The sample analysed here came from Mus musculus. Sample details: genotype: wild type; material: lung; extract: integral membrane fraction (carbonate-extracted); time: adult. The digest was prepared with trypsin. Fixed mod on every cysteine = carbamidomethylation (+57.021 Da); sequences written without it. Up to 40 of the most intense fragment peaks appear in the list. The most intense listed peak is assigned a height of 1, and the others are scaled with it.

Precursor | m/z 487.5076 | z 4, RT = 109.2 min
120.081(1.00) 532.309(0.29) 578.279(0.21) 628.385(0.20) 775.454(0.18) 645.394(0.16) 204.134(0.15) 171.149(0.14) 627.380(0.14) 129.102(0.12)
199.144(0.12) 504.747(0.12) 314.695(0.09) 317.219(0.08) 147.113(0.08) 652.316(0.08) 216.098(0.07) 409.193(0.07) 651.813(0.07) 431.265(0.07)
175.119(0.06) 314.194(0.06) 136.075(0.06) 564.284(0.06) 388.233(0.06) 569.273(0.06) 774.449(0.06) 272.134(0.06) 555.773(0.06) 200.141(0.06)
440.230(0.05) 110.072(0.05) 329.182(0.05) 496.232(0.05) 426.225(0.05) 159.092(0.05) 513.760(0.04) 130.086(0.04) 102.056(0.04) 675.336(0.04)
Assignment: RDHKDNLEFFLTNLGK
How sure: near certain, 99%
Mods: none; Molecular formula: C87H135N25O26; Backbone bonds with an ion: 12 of 15; Source protein: Fatty acid synthase (Fasn, P19096); Residues: 787-802; Neutral mass: 1946.001 Da; Residues the ladder does not order: R1-D2, K4-D5, N6-L7
Assignments:
120.081(1.00) [Imm-F] 532.309(0.29) [y5] 578.279(0.21) [b9^2] 628.385(0.20) [unassigned] 775.454(0.18) [unassigned] 645.394(0.16) [y6] 204.134(0.15) [y2] 171.149(0.14) [unassigned] 627.380(0.14) [y6-H2O] 129.102(0.12) [y1-H2O]
199.144(0.12) [unassigned] 504.747(0.12) [b8^2] 314.695(0.09) [unassigned] 317.219(0.08) [y3] 147.113(0.08) [y1] 652.316(0.08) [b5] 216.098(0.07) [int TN] 409.193(0.07) [b3] 651.813(0.07) [b10^2] 431.265(0.07) [y4]
175.119(0.06) [unassigned] 314.194(0.06) [y6-H2O^2] 136.075(0.06) [unassigned] 564.284(0.06) [unassigned] 388.233(0.06) [unassigned] 569.273(0.06) [b9-H2O^2] 774.449(0.06) [y7-H2O] 272.134(0.06) [b2] 555.773(0.06) [unassigned] 200.141(0.06) [unassigned]
440.230(0.05) [b7^2] 110.072(0.05) [Imm-H] 329.182(0.05) [int LTN] 496.232(0.05) [b8-NH3^2] 426.225(0.05) [unassigned] 159.092(0.05) [unassigned] 513.760(0.04) [unassigned] 130.086(0.04) [y1-NH3] 102.056(0.04) [Imm-E] 675.336(0.04) [unassigned]